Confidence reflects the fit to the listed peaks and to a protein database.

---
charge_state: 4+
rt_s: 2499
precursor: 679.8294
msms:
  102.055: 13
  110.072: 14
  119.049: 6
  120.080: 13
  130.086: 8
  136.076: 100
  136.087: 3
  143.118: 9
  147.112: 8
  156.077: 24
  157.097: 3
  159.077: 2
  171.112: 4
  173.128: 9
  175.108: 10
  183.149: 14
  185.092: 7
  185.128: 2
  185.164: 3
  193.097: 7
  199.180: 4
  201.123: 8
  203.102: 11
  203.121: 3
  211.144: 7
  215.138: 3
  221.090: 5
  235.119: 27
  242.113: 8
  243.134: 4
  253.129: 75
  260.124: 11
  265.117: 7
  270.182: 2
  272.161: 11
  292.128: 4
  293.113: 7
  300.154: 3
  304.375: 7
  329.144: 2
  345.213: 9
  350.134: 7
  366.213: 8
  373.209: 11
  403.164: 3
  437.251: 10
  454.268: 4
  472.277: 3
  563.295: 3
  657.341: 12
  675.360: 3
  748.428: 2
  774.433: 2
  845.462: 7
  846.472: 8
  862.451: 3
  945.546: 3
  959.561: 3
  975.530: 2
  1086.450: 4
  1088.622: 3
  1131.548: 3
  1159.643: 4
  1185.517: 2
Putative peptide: TTGIVMDSGDGVSHTVPIYEGYALPH [90%]
PTMs: none; Chemical formula: C120H182N30O40S; Theoretical neutral mass: 2715.2850 Da; Precursor error: +1.3 ppm; Matched intensity: 79%; Bond coverage: 9 of 25; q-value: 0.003; Precursor neutral mass: 2715.288 Da; Peptide ends: one end was not made by the enzyme; Residues the ladder does not order: M6-E20, G21-Y22
Ions assigned: y1 (156.077), y2 (253.129), y3 (366.213), y4 (437.251), y6 (657.341), b2 (203.102), b3 (260.124), b4 (373.209), b5 (472.277), y2-H2O (235.119), b2-H2O (185.092), b3-H2O (242.113), b5-H2O (454.268), a2 (175.108), a4 (345.213), int GI-CO (143.118), int GV (157.097), int TG (159.077), int GI (171.112), int TV-CO (173.128), int PI-CO (183.149), int AL (185.128), int GY-CO (193.097), int TV (201.123), int PI (211.144), int GY (221.090), int YE-CO (265.117), int GIV (270.182), int TGI (272.161), int GYA (292.128), int YE (293.113), int GDGV (329.144), int YEG (350.134), imm(E) (102.055), imm(H) (110.072), imm(Y) (136.076)

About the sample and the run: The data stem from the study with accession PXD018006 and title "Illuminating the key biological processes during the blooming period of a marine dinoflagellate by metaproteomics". The analysed material came from Prorocentrum donghaiense. Proteins were subjected to digestion with trypsin. Fragmentation: HCD; instrument: Q Exactive HF.